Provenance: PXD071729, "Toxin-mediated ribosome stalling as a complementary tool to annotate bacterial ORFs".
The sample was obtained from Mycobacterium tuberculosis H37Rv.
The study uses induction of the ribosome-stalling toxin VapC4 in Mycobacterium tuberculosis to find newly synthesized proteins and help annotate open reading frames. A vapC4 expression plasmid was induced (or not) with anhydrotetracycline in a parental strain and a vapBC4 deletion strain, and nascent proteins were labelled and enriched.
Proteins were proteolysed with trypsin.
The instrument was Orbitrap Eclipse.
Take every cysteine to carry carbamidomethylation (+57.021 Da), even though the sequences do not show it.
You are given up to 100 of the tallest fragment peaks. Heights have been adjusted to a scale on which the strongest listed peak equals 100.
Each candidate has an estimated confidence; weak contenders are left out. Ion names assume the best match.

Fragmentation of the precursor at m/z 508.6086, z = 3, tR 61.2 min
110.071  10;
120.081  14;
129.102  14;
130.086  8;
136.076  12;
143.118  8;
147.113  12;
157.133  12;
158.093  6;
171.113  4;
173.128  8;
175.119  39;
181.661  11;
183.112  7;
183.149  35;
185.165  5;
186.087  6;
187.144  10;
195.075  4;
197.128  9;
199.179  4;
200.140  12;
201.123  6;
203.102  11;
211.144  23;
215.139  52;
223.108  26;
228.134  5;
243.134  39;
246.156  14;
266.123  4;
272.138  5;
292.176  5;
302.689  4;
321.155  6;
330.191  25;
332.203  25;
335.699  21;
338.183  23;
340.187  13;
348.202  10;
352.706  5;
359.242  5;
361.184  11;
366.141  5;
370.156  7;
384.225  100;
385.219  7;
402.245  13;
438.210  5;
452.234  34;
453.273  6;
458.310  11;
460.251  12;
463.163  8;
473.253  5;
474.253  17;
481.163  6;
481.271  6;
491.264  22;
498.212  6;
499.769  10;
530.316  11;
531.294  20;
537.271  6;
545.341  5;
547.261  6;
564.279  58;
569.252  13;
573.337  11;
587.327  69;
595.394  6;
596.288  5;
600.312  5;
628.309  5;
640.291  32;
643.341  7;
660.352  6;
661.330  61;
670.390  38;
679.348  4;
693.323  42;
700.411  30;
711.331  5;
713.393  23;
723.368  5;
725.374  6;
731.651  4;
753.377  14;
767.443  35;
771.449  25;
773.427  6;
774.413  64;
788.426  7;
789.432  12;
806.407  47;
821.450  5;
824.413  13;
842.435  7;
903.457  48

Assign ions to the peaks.
y1 +R (175.119), y3 +NL (402.245), y5 +GQ (587.327), y6 +L (700.411), y7 +A (771.449), b3 +MTH (370.156), b4 +Q (498.212), b5 +A (569.252), b6 +A (640.291), b7 +I (753.377), b8 +A (824.413), y1-NH3 (158.093), y3-NH3 (385.219), b8-H2O (806.407), b9-H2O++ (460.251), a7 (725.374), QAAI internal (384.225), THQA internal (438.210), Imm-H (110.071)

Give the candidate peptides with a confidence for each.
1. MTHQAAIALGQNLR: 0.99

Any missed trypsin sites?
Missed sites: 0.